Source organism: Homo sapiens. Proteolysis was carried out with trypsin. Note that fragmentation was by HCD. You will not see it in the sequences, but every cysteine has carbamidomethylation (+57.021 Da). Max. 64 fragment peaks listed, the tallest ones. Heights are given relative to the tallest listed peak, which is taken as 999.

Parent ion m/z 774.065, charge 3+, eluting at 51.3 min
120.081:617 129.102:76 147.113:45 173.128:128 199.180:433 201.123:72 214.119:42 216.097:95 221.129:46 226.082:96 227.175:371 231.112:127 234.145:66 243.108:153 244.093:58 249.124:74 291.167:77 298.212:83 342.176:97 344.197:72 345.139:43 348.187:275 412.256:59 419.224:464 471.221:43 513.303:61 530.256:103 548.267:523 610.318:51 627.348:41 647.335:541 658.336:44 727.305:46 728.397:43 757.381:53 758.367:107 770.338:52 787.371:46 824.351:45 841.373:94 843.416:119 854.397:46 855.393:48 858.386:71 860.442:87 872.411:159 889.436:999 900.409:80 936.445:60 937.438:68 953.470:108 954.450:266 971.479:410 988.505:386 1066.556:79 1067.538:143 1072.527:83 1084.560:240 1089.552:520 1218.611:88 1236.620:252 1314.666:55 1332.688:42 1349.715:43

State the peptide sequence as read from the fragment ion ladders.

Converting the precursor at m/z 774.065 (3+) to neutral mass gives 2319.173 Da.

y series, reading in from the C-terminus, initial value water plus a proton (19.018):
y1 147.113: +128.095 = K
y2 234.145: +87.032 = S
y3 291.167: +57.022 = G
y4 348.187: +57.020 = G
y5 419.224: +71.037 = A
y6 548.267: +129.043 = E
y7 647.335: +99.068 = V
y9 889.436: +242.101 = a gap, perhaps N + Q
y10 988.505: +99.069 = V
y11 1089.552: +101.047 = T
y12 1236.620: +147.068 = F
y13 1349.715: +113.095 = L/I
Last y -> MH+ (whole peptide): 970.47 = a gap, left open

With a proton (1.007) as the starting point, the b ladder from the N-terminus reads:
b2 227.175: +226.168 = tentatively L/I + L/I
b3 298.212: +71.037 = A
b4 412.256: +114.044 = N
b5 513.303: +101.047 = T
b6 627.348: +114.045 = N
b7 728.397: +101.049 = T
b8 843.416: +115.019 = D
b9 971.479: +128.063 = Q
b10 1084.560: +113.081 = L/I
b12 1332.688: +248.128 = a gap, perhaps F + T

Together the steps give <gap 226.168>ANTNTDQLFTV<gap 242.101>VEAGGSK, with each open stretch written as its mass. Any L could be I.

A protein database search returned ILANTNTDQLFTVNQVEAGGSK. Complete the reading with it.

226.168 = IL (calculated 226.168)
242.101 = NQ (calculated 242.102)
The peptide's calculated mass is 2319.171 Da.

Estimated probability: 99%
Fragment matches: immonium F 120.081; y_1-H2O 129.102; y_1 147.113; TV-CO internal 173.128; a_2 199.180; TV internal 201.123; VN internal 214.119; NT internal 216.097; FT-CO internal 221.129; b_2 227.175; FT-H2O internal 231.112; y_2 234.145; NQ internal 243.108; DQ internal 244.093; FT internal 249.124; y_3 291.167; b_3 298.212; VNQ internal 342.176; TDQ internal 345.139; y_4 348.187; b_4 412.256; y_5 419.224; NQVE internal 471.221; b_5 513.303; y_6-H2O 530.256; y_6 548.267; b_6-NH3 610.318; b_6 627.348; y_7 647.335; b_7 728.397; y_8-H2O 757.381; y_8-NH3 758.367; b_8 843.416; y_9-NH3 872.411; y_9 889.436; b_9-H2O 953.470; b_9-NH3 954.450; b_9 971.479; y_10 988.505; b_10-H2O 1066.556; b_10-NH3 1067.538; y_11-NH3 1072.527; b_10 1084.560; y_11 1089.552; y_12-H2O 1218.611; y_12 1236.620; b_12-H2O 1314.666; b_12 1332.688; y_13 1349.715